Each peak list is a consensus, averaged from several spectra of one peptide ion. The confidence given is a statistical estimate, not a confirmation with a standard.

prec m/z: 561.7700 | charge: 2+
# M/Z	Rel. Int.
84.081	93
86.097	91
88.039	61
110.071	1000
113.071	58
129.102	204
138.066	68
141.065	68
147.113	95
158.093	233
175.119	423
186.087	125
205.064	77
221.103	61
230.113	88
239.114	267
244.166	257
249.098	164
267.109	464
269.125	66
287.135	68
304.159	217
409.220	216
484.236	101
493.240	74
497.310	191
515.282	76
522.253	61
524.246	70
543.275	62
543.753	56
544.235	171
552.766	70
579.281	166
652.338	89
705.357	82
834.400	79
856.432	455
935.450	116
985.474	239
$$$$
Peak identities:
  175.119 y1
  409.220 y3
  524.246 y4
  652.338 y5
  856.432 y7
  985.474 y8
  493.240 y8++
  267.109 b2
  158.093 y1-NH3
  484.236 y8-H2O++
  249.098 b2-H2O
  239.114 a2
  552.766 precursor-H2O++
  84.081 Imm-K-NH3
  88.039 Imm-D
  110.071 Imm-H
Candidate: HEGFKDAYR (prob. 0.99)
PTMs: none
Explained intensity: 61%
Order not shown by the fragments: G3-F4, A7-Y8

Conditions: The sample was obtained from Escherichia coli. The experiment used HCD for fragmentation.